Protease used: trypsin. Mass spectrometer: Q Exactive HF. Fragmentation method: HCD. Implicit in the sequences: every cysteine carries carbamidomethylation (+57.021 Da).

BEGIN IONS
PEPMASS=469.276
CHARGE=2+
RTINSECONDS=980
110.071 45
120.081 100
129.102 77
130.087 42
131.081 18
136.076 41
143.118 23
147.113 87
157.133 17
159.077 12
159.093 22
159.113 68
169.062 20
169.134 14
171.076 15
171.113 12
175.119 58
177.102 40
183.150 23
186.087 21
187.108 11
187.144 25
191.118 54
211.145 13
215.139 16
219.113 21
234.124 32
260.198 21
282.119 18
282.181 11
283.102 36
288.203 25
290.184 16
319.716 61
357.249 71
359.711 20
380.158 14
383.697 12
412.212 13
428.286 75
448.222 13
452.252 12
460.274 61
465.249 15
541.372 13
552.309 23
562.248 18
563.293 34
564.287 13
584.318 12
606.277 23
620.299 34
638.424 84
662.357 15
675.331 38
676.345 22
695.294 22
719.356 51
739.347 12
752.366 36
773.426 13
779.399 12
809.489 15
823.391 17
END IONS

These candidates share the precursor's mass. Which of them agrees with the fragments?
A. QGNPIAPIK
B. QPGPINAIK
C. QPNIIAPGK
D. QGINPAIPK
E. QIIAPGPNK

Selected: A, QGNPIAPIK.

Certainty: high
Marked peaks:
  147.113 y1
  260.198 y2
  357.249 y3
  428.286 y4
  541.372 y5
  638.424 y6
  319.716 y6^2+
  809.489 y8
  186.087 b2
  129.102 y1-18
  130.087 y1-17
  169.062 b2-17
  282.119 b3-18
  283.102 b3-17
  380.158 b4-17
  563.293 b6-18
  773.426 b8-18
  460.274 p-18^2+
  282.181 int(PIA)